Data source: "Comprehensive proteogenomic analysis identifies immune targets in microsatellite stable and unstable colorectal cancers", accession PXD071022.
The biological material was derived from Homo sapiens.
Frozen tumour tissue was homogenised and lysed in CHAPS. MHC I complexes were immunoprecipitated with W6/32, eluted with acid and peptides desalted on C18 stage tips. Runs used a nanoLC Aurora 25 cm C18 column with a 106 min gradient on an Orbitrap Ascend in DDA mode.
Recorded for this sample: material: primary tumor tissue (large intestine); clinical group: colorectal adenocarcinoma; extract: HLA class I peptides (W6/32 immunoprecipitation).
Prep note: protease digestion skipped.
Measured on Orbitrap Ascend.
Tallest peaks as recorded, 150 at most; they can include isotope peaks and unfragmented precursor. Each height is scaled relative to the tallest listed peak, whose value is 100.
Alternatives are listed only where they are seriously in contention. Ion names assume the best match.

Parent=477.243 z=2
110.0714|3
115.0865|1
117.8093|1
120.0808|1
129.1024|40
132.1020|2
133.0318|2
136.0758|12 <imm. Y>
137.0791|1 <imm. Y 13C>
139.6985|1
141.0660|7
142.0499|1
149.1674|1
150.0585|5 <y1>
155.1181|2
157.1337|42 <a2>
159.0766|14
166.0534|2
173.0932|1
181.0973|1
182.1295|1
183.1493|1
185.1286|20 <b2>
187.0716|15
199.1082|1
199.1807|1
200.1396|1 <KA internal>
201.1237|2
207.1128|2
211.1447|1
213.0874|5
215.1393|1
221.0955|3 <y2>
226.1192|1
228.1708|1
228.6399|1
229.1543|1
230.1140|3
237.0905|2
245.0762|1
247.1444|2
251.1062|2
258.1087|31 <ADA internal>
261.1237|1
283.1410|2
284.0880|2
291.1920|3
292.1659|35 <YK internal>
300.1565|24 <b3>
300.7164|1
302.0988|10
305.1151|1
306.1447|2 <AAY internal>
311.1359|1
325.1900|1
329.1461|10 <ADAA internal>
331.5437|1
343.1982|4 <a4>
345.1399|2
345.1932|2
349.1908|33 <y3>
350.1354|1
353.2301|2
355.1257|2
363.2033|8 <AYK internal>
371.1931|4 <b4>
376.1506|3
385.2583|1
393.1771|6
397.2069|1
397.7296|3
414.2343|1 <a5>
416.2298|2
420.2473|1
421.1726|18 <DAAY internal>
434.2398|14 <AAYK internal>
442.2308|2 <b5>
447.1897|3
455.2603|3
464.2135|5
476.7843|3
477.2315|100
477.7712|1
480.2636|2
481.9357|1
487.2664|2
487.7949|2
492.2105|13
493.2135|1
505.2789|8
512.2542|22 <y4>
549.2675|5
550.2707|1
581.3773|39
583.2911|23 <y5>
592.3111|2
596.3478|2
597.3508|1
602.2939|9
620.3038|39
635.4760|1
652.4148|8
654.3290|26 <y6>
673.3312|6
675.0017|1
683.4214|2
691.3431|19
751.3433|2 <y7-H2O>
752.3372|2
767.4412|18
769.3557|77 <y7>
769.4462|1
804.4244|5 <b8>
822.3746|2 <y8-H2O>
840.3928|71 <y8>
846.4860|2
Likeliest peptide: IADAAYKAM (prob. 0.99)
PTMs: none
Chemical formula: C42H68N10O13S
Calculated monoisotopic mass: 952.4688 Da
Share of listed intensity explained: 51%
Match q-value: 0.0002
From protein: Unconventional myosin-Id (MYO1D, O94832)
Protein's organism: Homo sapiens
Residues the ladder does not order: none
Another precursor seems to contribute: GEDAPVRPL, charge 2, m/z 477.26; its peaks: 132.1020 y1, 187.0716 b2, 229.1543 y2, 302.0988 b3, 385.2583 y3, 581.3773 y5, 652.4148 y6, 767.4412 y7